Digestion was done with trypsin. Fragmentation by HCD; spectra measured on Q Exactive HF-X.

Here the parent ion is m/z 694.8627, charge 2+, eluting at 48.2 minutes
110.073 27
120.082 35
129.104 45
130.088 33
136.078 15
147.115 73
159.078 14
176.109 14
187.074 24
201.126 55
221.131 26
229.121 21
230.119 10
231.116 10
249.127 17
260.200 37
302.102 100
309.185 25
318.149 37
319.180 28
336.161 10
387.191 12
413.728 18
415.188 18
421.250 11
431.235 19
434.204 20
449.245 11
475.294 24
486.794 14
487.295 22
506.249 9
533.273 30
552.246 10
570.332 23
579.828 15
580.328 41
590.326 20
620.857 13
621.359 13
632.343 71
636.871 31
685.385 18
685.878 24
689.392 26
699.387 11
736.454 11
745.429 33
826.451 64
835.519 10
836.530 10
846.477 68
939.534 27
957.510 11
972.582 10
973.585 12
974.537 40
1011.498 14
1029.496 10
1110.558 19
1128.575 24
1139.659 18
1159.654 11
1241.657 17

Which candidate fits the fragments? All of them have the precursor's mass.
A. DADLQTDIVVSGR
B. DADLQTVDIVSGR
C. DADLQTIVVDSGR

DADLQTIVVDSGR, listed as C. b and y ions with a match: 6 for A, 6 for B and 9 for C.

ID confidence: 0.99
Annotated peaks: 302.10 b3; 632.34 y6; 846.48 y8; 974.54 y9; 745.43 y7; 533.27 y5; 319.18 y3; 187.07 b2; 434.20 y4; 415.19 b4; 159.08 a2; 387.19 a4; 957.51 y9-17